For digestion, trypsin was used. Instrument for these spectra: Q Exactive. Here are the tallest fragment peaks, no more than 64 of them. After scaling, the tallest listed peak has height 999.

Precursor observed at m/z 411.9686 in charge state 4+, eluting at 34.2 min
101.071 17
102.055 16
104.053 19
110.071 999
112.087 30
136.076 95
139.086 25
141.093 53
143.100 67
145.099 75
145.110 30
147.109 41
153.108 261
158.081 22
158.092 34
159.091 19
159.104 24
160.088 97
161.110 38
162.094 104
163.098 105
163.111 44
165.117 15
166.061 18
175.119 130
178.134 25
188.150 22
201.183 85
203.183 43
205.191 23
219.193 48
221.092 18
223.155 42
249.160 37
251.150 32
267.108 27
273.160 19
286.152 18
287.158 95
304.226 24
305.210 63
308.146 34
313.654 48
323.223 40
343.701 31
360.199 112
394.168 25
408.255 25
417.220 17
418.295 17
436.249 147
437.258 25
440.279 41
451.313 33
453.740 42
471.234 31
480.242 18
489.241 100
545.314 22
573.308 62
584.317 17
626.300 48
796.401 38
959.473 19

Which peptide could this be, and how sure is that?
(itraq8)-MHLYGLHEGQR, probability 99%

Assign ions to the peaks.
imm Q = 101.071, imm E = 102.055, imm M = 104.053, imm H = 110.071, imm R-NH3 = 112.087, imm Y = 136.076, y1-NH3 = 158.092, y1 = 175.119, internal-YG = 221.092, internal-HL-CO = 223.155, internal-HL = 251.150, internal-HE = 267.108, y2-NH3 = 286.152, b2^2+ = 287.158, cleaved tag = 305.210, y5^2+ = 313.654, b3^2+ = 343.701, y3 = 360.199, a1 = 408.255, b1 = 436.249, b5^2+ = 453.740, y4-H2O = 471.234, y8^2+ = 480.242, y4 = 489.241, a2 = 545.314, b2 = 573.308, y5 = 626.300, y7 = 796.401, y8 = 959.473

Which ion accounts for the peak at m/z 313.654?
For m/z 313.654, the assignment is y5^2+: the last 5 residues (HEGQR), charge 2+.

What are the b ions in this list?
b1, b2, b3 and b5.

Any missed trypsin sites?
No, none.

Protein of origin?
Tenascin-X (TNXB, P22105), residues 1438 to 1448.